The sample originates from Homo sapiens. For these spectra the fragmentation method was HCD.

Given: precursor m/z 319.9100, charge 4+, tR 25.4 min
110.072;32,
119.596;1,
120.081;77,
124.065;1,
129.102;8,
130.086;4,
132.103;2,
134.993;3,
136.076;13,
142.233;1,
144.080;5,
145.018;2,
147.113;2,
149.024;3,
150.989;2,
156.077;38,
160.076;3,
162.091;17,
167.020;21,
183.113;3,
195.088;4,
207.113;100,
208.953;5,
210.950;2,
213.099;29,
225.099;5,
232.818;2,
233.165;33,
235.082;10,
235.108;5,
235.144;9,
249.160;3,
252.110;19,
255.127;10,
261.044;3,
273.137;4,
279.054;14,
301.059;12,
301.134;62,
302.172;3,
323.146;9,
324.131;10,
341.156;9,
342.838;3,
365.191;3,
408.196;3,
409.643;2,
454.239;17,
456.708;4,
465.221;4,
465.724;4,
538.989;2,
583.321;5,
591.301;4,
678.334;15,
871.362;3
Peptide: SFINHSHLQGH (confidence 0.99)
PTMs: none; Chemical formula: C56H81N19O16; Precursor mass error: +0.0 ppm; Cleavages seen: 9 of 10; Protein: Zinc finger protein 266 (ZNF266, Q14584); Taxon: Homo sapiens
Interpreted peaks:
- a2, 207.113
- imm. F, 120.081
- y1, 156.077
- imm. H, 110.072
- y2, 213.099
- NH internal, 252.110
- y4, 454.239
- y6, 678.334
- y3-NH3, 324.131
- y3, 341.156
- y3-H2O, 323.146
- b2, 235.108
- HS internal, 225.099
- y8^2 M+1, 465.724
- y8^2, 465.221
- y5, 591.301
- y8-NH3^2, 456.708
- y2-H2O, 195.088
- y7^2, 408.196
- INH internal, 365.191